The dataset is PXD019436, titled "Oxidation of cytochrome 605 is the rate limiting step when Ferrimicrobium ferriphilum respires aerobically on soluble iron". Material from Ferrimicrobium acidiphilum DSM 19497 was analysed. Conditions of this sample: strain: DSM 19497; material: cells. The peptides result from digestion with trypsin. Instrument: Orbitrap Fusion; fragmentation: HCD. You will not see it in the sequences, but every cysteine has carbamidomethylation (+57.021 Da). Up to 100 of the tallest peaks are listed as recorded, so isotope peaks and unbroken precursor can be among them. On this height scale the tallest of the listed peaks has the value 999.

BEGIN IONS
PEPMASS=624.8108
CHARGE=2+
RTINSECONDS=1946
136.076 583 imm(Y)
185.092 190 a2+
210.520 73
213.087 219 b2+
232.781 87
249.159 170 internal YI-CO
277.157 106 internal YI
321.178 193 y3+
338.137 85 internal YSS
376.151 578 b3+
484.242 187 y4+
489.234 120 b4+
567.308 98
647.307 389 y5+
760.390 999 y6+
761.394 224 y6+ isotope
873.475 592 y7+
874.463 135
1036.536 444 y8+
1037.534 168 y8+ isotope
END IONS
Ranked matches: {"DPYILYYSSK": "99%"}
Mods: none | Chemical formula: C60H85N11O18 | Precursor mass error: -0.3 ppm | Cleavages seen: 6 of 9 | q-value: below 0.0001 | Protein match: Chaperonin GroEL (groL2, A0A0D8FWT3) | Location: 215-224 | Species: Ferrimicrobium acidiphilum | Precursor neutral mass: 1247.607 Da | Order not shown by the fragments: D1-P2, S8-K10